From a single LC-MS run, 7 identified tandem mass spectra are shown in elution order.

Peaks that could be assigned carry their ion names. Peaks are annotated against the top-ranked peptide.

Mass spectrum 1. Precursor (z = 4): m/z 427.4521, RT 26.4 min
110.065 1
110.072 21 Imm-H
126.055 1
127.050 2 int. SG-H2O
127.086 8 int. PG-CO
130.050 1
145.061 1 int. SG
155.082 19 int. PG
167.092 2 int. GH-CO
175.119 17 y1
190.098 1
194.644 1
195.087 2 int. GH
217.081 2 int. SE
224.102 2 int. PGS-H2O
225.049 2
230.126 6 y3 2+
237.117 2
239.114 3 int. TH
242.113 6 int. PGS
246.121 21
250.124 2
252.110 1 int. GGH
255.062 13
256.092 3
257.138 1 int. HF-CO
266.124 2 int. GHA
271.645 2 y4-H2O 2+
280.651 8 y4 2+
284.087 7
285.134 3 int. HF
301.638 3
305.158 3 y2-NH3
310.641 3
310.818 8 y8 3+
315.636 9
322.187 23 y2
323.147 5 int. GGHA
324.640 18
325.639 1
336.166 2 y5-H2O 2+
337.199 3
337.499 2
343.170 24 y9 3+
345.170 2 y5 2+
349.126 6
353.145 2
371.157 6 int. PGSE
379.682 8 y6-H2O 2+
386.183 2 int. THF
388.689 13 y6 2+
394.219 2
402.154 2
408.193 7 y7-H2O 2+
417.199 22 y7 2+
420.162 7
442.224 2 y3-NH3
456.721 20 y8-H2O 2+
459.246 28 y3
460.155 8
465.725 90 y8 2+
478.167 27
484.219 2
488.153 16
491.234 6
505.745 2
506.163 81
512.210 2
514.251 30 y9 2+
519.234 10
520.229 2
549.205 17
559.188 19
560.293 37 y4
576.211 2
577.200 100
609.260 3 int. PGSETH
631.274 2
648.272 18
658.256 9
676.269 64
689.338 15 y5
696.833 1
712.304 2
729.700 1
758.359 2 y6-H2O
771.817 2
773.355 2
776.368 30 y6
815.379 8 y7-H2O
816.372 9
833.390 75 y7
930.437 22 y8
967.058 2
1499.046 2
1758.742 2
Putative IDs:
1) (ac)-ESGGHAVPPGSETHFR (prob. 0.99)

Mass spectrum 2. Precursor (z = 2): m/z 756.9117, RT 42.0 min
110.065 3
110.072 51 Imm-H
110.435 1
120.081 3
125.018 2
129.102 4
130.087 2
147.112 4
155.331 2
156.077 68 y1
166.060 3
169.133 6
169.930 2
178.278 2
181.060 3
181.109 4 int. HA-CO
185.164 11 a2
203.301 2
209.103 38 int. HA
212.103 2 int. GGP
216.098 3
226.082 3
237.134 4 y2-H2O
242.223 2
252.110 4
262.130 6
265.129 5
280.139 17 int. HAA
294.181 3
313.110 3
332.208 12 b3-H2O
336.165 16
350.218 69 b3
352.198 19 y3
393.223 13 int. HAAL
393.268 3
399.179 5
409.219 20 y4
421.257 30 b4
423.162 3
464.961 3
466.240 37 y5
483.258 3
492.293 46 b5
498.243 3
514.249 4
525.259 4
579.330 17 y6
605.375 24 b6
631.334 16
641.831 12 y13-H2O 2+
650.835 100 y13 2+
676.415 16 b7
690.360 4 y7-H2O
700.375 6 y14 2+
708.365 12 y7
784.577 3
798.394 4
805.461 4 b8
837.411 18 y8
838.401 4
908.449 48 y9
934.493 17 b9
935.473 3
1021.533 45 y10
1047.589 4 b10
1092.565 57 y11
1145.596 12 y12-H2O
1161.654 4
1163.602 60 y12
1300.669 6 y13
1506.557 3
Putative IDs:
1) LVHAALAEELGGPVH (prob. 0.99)

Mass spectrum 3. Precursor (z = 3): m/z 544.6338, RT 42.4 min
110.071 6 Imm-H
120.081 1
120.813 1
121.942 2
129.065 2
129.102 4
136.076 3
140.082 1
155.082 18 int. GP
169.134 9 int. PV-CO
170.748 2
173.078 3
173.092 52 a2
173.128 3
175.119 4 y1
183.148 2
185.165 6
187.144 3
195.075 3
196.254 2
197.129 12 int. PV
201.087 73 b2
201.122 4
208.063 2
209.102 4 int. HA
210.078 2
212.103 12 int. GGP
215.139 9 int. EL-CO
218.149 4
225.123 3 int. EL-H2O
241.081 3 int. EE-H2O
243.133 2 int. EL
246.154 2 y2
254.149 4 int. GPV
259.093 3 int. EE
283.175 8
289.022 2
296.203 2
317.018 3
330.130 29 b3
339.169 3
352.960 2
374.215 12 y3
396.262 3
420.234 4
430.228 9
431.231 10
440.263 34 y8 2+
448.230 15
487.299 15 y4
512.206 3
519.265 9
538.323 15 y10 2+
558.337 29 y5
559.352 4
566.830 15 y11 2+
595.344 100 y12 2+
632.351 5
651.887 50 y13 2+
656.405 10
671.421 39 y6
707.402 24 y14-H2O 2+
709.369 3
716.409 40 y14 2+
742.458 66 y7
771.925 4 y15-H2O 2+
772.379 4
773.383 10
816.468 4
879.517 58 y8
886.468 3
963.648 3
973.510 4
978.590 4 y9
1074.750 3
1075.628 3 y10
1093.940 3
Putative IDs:
1) AEELGGPVHALAIQAR (prob. 0.99)

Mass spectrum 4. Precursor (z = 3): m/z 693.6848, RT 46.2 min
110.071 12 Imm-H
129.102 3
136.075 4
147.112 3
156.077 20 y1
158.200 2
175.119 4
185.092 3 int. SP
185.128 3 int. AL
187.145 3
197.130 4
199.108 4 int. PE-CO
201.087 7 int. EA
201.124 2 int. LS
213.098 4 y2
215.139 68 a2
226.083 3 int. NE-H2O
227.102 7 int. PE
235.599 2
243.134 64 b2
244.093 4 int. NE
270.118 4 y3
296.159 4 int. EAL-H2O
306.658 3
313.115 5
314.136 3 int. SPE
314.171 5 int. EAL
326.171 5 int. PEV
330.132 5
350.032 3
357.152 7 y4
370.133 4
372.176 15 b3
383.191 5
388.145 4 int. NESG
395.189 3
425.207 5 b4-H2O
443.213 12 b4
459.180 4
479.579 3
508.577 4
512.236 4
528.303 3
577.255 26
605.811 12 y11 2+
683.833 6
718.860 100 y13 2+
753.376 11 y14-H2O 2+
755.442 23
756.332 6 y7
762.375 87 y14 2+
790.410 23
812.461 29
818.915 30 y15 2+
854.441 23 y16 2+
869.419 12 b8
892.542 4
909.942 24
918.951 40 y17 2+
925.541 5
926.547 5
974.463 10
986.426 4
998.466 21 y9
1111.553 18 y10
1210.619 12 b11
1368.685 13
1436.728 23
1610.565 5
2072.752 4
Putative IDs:
1) LEEALSPEVLELRNESGGH (prob. 0.99)

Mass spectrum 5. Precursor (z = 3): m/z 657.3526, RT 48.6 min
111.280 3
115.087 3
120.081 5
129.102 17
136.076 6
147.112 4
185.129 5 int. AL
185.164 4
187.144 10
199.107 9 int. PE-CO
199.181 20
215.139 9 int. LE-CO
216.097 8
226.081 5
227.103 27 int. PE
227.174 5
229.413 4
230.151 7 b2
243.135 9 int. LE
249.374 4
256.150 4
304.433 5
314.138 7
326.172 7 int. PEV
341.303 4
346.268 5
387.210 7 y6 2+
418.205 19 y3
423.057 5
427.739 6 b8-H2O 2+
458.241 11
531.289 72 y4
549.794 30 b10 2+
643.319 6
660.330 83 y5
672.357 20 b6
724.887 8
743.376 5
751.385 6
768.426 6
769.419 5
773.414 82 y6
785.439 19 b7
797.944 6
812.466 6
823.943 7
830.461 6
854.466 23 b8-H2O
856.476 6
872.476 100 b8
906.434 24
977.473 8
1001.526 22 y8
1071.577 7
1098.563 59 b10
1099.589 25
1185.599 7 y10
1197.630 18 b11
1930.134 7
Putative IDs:
1) TKLEEALSPEVLELRNE (prob. 0.98)

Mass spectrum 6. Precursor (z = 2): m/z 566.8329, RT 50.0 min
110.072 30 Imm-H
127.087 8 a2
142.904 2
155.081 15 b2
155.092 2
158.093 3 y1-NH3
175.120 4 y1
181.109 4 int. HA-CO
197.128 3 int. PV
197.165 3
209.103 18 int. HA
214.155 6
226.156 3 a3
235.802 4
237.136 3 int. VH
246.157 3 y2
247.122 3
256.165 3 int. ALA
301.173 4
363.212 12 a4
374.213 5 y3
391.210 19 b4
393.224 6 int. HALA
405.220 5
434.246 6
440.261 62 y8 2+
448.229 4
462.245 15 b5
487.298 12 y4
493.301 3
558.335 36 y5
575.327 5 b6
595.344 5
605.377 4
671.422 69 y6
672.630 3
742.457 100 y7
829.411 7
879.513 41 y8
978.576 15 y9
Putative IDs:
1) GPVHALAIQAR (prob. 0.99)

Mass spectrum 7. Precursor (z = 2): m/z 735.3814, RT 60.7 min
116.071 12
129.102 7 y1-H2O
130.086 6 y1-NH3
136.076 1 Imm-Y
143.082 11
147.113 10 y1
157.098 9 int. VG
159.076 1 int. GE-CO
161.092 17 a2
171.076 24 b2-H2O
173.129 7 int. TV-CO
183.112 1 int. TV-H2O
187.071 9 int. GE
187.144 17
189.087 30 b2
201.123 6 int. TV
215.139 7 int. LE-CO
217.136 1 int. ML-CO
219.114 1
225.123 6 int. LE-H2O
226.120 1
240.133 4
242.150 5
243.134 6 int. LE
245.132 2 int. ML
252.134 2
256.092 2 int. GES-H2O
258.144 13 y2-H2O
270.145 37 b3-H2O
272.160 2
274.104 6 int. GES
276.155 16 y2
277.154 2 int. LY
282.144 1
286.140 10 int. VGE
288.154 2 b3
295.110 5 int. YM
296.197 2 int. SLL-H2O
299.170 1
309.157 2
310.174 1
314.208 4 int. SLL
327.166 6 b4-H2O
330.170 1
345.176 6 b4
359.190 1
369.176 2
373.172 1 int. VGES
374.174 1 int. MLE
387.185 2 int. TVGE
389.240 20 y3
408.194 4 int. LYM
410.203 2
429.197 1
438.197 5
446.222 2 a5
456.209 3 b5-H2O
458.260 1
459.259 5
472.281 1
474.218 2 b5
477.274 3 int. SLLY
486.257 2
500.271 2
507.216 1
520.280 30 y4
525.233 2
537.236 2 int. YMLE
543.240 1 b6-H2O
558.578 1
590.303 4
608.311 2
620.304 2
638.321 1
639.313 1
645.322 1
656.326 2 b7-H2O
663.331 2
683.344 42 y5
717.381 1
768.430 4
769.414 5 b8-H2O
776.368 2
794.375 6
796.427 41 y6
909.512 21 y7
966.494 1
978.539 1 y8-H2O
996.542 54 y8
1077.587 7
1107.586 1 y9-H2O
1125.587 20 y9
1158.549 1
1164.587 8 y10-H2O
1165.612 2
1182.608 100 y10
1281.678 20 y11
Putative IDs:
1) STVGESLLYMLEK (prob. 0.99)

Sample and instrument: Derived from Homo sapiens. Ion dissociation was performed by HCD.